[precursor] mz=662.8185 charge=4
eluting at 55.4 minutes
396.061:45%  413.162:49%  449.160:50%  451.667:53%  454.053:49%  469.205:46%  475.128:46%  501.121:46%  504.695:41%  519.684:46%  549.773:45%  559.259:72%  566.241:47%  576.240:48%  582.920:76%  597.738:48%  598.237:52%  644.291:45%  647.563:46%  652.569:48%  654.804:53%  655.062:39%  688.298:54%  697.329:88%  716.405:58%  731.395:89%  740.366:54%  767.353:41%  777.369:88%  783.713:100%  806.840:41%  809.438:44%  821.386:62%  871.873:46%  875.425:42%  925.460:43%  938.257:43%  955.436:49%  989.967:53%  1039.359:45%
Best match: none found
Measured neutral mass: 2647.245 Da

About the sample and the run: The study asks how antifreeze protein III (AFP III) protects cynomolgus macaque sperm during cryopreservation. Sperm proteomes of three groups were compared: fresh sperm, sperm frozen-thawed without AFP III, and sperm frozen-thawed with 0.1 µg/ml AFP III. Conditions of this sample: organism: Macaca fascicularis; material: sperm. Cleavage enzyme: trypsin. MS instrument: timsTOF Pro.